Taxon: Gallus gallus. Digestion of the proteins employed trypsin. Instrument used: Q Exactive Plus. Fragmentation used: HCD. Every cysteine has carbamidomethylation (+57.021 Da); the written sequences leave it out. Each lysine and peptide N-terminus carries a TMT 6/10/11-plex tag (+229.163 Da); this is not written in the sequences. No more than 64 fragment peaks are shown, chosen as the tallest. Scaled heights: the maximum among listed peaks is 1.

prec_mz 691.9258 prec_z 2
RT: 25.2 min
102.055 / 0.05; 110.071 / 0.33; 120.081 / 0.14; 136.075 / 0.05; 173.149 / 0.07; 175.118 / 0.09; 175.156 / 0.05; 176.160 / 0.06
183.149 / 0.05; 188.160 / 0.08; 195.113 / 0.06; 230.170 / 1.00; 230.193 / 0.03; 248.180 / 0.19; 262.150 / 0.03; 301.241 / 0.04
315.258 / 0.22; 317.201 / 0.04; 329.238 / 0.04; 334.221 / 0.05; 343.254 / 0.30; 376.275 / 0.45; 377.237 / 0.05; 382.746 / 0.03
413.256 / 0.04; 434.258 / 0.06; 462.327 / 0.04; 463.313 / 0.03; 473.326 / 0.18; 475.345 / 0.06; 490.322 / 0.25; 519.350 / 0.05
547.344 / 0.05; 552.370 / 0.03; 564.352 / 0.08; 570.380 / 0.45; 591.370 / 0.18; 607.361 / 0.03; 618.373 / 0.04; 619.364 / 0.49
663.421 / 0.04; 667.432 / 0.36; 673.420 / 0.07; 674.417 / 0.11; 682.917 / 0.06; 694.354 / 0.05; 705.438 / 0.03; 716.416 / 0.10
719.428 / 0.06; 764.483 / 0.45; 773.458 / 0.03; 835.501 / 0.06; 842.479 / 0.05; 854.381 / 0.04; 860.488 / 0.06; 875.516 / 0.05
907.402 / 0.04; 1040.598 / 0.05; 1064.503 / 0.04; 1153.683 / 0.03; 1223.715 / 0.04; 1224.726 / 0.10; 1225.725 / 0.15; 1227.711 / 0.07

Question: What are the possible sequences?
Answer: IFEPPPPK (0.99)

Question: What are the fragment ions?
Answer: 230.170 is tag ion, 619.364 is b3, 376.275 is y1, 570.380 is y3, 764.483 is y5, 667.432 is y4, 343.254 is b1, 490.322 is b2, 315.258 is a1, 473.326 is y2, 591.370 is a3, 120.081 is imm(F), 716.416 is b4, 195.113 is internal-PP, 682.917 is prec-H2O²⁺, 1040.598 is y7, 334.221 is y4²⁺, 875.516 is y6-H2O, 102.055 is imm(E), 462.327 is a2, 382.746 is y5²⁺, 552.370 is y3-H2O
Looks chimeric with: FGLATVSTK (2+), giving 434.258 is b2, 547.344 is b3, 564.352 is y3, 663.421 is y4, 719.428 is b5, 835.501 is y6